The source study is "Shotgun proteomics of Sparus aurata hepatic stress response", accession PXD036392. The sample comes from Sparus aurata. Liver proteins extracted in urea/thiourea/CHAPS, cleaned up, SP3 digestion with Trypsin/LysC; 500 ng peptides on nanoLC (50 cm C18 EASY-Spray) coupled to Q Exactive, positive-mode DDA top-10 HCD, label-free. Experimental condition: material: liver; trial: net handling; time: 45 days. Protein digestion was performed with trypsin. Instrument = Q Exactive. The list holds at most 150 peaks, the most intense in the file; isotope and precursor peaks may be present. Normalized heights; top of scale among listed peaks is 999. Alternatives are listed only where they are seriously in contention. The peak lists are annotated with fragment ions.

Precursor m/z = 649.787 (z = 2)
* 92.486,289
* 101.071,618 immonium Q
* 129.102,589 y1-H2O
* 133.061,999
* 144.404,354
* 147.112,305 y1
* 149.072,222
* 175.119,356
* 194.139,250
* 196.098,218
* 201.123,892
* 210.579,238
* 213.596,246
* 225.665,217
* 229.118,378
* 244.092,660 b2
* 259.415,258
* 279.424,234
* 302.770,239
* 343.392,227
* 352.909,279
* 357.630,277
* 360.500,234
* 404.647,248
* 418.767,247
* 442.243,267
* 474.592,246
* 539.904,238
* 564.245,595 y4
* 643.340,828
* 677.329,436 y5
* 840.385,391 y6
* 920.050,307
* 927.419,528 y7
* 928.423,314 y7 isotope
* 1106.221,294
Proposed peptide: DQQSYIC[Carbamidomethyl]QEK (firm, 99%)
Modifications: carbamidomethylation on C7 | Molecular formula: C53H83N15O21S | Explained intensity: 33% | Backbone bonds with an ion: 6 of 9 | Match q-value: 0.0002 | From protein: Cationic amino acid transporter 2 (slc7a2, A0A671YHH9) | Protein's organism: Sparus aurata | Precursor neutral mass: 1297.559 Da | Residues whose order the peaks leave open: D1-Q2, C7-E9